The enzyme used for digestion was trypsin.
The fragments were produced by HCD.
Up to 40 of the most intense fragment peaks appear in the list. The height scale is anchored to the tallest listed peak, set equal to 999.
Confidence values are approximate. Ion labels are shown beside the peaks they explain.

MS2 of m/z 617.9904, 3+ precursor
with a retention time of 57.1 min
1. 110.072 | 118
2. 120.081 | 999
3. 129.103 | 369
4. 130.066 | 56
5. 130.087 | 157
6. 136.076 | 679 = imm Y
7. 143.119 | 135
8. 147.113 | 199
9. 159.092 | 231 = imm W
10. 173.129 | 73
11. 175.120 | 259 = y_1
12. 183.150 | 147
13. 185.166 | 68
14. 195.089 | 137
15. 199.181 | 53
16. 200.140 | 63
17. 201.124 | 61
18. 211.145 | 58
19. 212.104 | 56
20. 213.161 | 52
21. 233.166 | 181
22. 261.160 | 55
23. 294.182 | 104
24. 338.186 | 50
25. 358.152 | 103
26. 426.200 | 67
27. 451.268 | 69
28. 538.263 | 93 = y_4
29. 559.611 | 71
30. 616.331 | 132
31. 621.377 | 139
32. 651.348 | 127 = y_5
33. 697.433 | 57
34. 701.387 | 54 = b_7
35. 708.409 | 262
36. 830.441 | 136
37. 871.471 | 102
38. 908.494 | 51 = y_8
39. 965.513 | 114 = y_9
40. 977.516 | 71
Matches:
  SKGDSLLWGGSLIEYAR	90%
PTMs: none
Formula: C83H130N22O26
Intensity explained: 27%
Neutral mass: 1850.949 Da
Residues whose order the peaks leave open: S1-L7, G10-L12, E14-A16